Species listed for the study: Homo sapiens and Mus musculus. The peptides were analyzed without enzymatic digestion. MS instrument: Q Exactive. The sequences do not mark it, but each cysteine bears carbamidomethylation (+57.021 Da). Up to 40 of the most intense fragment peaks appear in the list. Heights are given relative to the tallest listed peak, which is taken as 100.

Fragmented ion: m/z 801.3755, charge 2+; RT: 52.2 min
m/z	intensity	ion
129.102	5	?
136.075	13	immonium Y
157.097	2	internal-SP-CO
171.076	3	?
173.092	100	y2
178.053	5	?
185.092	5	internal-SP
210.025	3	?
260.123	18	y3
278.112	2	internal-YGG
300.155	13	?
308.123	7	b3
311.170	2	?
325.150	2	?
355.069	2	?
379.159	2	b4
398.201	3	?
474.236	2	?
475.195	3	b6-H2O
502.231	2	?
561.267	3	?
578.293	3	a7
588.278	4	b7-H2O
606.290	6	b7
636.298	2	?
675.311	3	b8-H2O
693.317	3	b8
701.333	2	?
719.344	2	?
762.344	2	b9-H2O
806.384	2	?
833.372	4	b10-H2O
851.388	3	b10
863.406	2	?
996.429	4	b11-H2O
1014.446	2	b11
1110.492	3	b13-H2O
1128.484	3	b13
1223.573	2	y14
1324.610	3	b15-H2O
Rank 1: SGYAGGLSSAYGGLTSPG (confidence 0.99)
Theoretical neutral mass: 1600.7369 Da; Mass error: -0.3 ppm; Cleavages seen: 9 of 17; Residues whose order the peaks leave open: S1-Y3, G5-L7, S9-A10, L14-T15, P17-G18